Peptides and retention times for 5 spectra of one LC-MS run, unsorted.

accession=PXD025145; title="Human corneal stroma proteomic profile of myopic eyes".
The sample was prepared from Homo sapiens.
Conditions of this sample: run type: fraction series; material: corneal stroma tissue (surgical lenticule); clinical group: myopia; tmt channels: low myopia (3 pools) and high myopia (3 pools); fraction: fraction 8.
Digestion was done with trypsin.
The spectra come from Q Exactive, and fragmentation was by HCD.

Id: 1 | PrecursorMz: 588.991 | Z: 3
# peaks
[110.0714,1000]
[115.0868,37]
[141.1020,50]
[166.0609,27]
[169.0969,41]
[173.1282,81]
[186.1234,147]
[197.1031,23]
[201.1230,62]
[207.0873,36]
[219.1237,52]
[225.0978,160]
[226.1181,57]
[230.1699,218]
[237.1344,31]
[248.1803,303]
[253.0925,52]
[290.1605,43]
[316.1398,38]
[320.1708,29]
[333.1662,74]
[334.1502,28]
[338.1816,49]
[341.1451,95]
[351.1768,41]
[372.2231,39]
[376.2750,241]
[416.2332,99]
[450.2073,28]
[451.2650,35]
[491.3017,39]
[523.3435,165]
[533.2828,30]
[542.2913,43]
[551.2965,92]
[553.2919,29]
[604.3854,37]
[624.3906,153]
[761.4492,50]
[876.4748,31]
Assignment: NVHSILPQDHTFK[TMT6plex]
Match probability: 0.99
Matched peaks: 376.2750 is y1 +K[TMT6plex], 523.3435 is y2 +F, 624.3906 is y3 +T, 761.4492 is y4 +H, 876.4748 is y5 +D, 351.1768 is b3 +NVH, 551.2965 is b5 +SI, 372.2231 is y4-H2O++, 542.2913 is y7-H2O++, 333.1662 is b3-H2O, 334.1502 is b3-NH3, 533.2828 is b5-H2O, 186.1234 is a2, 173.1282 is internal SI-CO, 197.1031 is internal HS-CO, 201.1230 is internal SI, 207.0873 is internal HS-H2O, 225.0978 is internal HS, 226.1181 is internal PQ, 237.1344 is internal VH, 253.0925 is internal DH, 320.1708 is internal HSI-H2O, 338.1816 is internal HSI, 341.1451 is internal PQD, 451.2650 is internal HSIL, 110.0714 is imm H, 230.1699 is intact tag
RT: 29.2 min

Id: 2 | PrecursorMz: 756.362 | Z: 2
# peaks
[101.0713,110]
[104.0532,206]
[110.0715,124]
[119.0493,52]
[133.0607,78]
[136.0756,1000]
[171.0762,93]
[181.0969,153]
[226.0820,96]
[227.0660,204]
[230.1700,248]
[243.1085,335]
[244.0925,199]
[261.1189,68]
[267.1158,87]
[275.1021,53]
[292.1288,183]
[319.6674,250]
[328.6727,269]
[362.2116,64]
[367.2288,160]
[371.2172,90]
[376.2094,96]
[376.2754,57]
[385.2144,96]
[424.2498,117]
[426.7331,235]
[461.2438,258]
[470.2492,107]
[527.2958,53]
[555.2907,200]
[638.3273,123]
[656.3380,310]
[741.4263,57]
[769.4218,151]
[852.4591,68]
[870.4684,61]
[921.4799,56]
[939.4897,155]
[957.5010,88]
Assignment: [TMT6plex]-HGMTLTSMYQN
Match probability: 0.99
Matched peaks: 133.0607 is y1 +N, 261.1189 is y2 +Q, 367.2288 is b1 +[TMT6plex]-H, 424.2498 is b2 +G, 555.2907 is b3 +M, 656.3380 is b4 +T, 769.4218 is b5 +L, 385.2144 is b5++, 870.4684 is b6 +T, 957.5010 is b7 +S, 243.1085 is y2-H2O, 244.0925 is y2-NH3, 638.3273 is b4-H2O, 376.2094 is b5-H2O++, 852.4591 is b6-H2O, 426.7331 is b6-H2O++, 939.4897 is b7-H2O, 470.2492 is b7-H2O++, 527.2958 is a3, 741.4263 is a5, 292.1288 is internal YQ, 101.0713 is imm Q, 104.0532 is imm M, 110.0715 is imm H, 136.0756 is imm Y, 230.1700 is intact tag
RT: 42.6 min

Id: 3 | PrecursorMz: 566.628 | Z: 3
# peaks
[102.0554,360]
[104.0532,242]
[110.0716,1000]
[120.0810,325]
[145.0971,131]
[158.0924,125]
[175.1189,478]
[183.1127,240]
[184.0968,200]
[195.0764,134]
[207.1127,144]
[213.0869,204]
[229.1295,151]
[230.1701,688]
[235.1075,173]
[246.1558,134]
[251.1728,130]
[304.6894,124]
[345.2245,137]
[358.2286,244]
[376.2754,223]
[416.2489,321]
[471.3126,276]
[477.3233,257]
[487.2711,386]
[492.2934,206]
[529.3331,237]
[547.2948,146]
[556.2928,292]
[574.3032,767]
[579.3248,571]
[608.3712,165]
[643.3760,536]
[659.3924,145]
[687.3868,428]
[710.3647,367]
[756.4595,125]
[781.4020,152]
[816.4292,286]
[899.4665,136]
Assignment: [TMT6plex]-QQ[Deamidated]SLETAMSFVAR
Match probability: 0.98
Matched peaks: 175.1189 is y1 +R, 246.1558 is y2 +A, 345.2245 is y3 +V, 492.2934 is y4 +F, 579.3248 is y5 +S, 710.3647 is y6 +M, 781.4020 is y7 +A, 358.2286 is b1 +[TMT6plex]-Q, 487.2711 is b2 +Q[Deamidated], 574.3032 is b3 +S, 687.3868 is b4 +L, 816.4292 is b5 +E, 158.0924 is y1-NH3, 229.1295 is y2-NH3, 556.2928 is b3-H2O, 899.4665 is b6-H2O, 659.3924 is a4, 207.1127 is internal SF-CO, 235.1075 is internal SF, 102.0554 is imm E, 104.0532 is imm M, 120.0810 is imm F, 230.1701 is intact tag
RT: 69.6 min

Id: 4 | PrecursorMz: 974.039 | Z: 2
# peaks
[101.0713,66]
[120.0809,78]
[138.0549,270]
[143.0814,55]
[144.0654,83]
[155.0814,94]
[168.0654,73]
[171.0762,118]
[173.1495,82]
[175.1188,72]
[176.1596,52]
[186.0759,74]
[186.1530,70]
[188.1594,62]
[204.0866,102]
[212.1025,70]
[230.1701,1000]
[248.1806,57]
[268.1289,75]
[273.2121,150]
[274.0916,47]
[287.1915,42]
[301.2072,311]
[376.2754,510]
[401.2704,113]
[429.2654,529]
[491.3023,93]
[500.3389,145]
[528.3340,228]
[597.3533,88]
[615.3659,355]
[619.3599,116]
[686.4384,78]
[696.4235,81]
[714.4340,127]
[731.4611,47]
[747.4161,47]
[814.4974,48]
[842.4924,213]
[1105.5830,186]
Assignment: [TMT6plex]-AQVSVQPNFQQDK[TMT6plex]
Match probability: 0.99
Matched peaks: 376.2754 is y1 +K[TMT6plex], 491.3023 is y2 +D, 619.3599 is y3 +Q, 747.4161 is y4 +Q, 1105.5830 is y7 +PNF, 301.2072 is b1 +[TMT6plex]-A, 429.2654 is b2 +Q, 528.3340 is b3 +V, 615.3659 is b4 +S, 714.4340 is b5 +V, 842.4924 is b6 +Q, 597.3533 is b4-H2O, 696.4235 is b5-H2O, 273.2121 is a1, 401.2704 is a2, 500.3389 is a3, 686.4384 is a5, 814.4974 is a6, 212.1025 is internal PN, 101.0713 is imm Q, 120.0809 is imm F, 230.1701 is intact tag
RT: 42.9 min

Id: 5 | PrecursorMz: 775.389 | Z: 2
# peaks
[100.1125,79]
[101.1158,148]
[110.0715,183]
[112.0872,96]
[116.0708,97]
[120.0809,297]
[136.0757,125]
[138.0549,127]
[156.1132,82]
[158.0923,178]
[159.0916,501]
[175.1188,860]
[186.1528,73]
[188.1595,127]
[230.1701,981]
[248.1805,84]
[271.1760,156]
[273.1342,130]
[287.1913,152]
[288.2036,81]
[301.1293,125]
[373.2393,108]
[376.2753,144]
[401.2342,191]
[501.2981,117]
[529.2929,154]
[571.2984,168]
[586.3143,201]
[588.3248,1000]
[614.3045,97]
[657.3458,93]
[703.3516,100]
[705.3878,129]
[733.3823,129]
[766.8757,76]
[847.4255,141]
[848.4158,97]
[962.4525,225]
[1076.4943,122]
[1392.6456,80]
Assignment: [TMT6plex]-GNQGFNN[Deamidated]NWLR
Match probability: 0.99
Matched peaks: 175.1188 is y1 +R, 288.2036 is y2 +L, 588.3248 is y4 +NW, 703.3516 is y5 +N[Deamidated], 287.1913 is b1 +[TMT6plex]-G, 401.2342 is b2 +N, 529.2929 is b3 +Q, 586.3143 is b4 +G, 733.3823 is b5 +F, 847.4255 is b6 +N, 962.4525 is b7 +N[Deamidated], 1076.4943 is b8 +N, 158.0923 is y1-NH3, 271.1760 is y2-NH3, 571.2984 is y4-NH3, 373.2393 is a2, 501.2981 is a3, 705.3878 is a5, 766.8757 is p-NH3++, 273.1342 is internal NW-CO, 301.1293 is internal NW, 112.0872 is imm R-NH3, 120.0809 is imm F, 159.0916 is imm W, 230.1701 is intact tag
RT: 48.6 min